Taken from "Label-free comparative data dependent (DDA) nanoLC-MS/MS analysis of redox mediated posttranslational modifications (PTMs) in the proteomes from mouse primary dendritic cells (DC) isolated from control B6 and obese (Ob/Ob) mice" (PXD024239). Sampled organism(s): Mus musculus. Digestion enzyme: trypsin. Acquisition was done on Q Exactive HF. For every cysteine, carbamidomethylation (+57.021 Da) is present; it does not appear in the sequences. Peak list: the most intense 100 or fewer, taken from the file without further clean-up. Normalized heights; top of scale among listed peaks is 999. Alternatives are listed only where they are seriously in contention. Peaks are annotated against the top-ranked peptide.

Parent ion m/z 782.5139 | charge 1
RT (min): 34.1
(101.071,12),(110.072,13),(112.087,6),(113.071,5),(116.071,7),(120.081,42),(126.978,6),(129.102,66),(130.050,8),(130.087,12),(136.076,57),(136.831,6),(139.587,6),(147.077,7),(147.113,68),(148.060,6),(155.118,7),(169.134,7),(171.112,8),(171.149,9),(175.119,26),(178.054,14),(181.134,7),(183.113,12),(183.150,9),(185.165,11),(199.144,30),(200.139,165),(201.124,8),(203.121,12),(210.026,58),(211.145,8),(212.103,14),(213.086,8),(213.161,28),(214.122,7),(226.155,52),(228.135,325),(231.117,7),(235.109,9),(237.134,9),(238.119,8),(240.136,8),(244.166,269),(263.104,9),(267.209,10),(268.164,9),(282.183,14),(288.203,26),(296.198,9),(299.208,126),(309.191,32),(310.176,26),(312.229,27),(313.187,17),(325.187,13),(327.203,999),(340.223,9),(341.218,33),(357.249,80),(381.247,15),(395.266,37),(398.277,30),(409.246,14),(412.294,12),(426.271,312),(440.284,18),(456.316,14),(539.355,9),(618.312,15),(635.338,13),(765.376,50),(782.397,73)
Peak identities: y1 at 147.113 | y2 at 244.166 | y3 at 357.249 | y4 at 456.316 | b2 at 228.135 | b3 at 327.203 | b4 at 426.271 | b5 at 539.355 | y1-H2O at 129.102 | y2-H2O at 226.155 | b4-NH3 at 409.246 | a2 at 200.139 | a3 at 299.208 | a4 at 398.277 | internal-VV-CO at 171.149 | internal-IP-CO at 183.150 | internal-LV-CO at 185.165 | internal-VV at 199.144 | internal-IP at 211.145 | internal-LV at 213.161 | internal-LVV at 312.229
Proposed peptide: NLVVIPK [probable, 95%]
PTMs: none; Calculated monoisotopic mass: 781.5062 Da; Share of listed intensity explained: 75%; Cleavages seen: 5 of 6; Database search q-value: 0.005; Source protein: Aldo-keto reductase family 1 member B1 (Akr1b1, P45376); Residues: 257-263